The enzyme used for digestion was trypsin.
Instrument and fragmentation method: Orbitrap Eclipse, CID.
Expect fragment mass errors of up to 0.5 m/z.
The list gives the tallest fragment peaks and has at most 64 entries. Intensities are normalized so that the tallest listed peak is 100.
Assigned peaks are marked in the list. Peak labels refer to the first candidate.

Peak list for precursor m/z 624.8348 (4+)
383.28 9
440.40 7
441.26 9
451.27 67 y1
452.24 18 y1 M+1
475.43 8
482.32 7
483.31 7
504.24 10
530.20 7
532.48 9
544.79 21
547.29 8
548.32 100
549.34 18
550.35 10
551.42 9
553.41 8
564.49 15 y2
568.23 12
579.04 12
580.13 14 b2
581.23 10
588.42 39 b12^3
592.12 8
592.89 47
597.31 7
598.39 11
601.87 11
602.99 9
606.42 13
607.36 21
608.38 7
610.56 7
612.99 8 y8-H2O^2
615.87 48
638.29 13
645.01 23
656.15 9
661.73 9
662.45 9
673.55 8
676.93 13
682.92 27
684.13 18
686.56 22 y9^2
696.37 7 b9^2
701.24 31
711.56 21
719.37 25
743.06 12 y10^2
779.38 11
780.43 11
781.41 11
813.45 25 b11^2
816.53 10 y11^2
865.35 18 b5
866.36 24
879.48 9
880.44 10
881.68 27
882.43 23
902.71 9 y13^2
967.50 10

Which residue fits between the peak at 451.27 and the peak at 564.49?
They sit 113.22 apart, and that matches leucine or isoleucine (L/I) (residue mass 113.08).

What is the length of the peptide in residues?
16 amino acid residues.

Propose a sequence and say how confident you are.
  [TMTpro]-DC[Carbamidomethyl]LGDFIEHYAHLGLK[TMTpro] (98%)